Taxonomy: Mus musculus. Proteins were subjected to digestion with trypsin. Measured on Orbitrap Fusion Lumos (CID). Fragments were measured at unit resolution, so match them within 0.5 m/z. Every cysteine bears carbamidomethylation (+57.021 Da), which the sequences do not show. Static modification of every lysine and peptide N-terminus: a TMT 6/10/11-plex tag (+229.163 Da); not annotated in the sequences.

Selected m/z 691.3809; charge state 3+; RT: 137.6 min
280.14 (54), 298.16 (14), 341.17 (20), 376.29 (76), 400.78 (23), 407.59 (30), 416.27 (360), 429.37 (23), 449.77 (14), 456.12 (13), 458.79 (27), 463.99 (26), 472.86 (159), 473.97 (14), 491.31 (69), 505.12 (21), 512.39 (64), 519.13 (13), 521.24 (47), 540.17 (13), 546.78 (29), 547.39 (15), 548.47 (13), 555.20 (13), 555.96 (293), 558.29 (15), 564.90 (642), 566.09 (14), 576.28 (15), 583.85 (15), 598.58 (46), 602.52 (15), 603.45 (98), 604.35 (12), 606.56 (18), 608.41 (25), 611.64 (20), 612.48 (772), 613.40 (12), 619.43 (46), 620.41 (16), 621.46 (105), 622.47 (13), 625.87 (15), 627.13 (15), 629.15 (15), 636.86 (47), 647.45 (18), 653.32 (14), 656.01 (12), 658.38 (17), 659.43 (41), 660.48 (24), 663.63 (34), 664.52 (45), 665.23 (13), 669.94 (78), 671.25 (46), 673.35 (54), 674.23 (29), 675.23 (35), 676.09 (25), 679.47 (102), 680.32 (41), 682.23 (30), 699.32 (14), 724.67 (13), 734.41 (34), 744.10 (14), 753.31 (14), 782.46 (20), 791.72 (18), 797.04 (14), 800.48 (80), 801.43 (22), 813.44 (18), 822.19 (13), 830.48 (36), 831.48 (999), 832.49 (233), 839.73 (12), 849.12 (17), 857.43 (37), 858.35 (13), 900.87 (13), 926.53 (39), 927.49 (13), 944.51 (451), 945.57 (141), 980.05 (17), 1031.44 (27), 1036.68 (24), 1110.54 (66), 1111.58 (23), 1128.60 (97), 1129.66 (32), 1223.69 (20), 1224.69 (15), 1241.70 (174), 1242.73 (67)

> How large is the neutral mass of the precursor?
2071.121 Da = 3 × (m/z − 1.00728).

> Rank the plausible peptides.
* ALGSLEGSPSLPDQDK, probability 99%

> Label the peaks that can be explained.
- 376.29: y1
- 491.31: y2
- 619.43: y3
- 734.41: y4
- 831.48: y5
- 416.27: y5(2+)
- 608.41: y9(2+)
- 636.86: y10(2+)
- 800.48: b6
- 857.43: b7
- 1241.70: b11
- 621.46: b11(2+)
- 669.94: b12(2+)
- 512.39: b9-18(2+)
- 1223.69: b11-18
- 612.48: b11-18(2+)
- 472.86: b8(2+) or y6(2+)
- 555.96: b10-18(2+) or y8-18(2+)
- 564.90: y8(2+) or b10(2+)
- 944.51: y6 or b8
- 1128.60: y8 or b10
- 620.41: y3 iso1
- 832.49: y5 iso1
- 858.35: b7 iso1
- 1224.69: b11-18 iso1
- 1242.73: b11 iso1

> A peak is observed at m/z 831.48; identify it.
The peak at m/z 831.48 is assigned to y5, which represents the last 5 residues (PDQDK), charge 1+.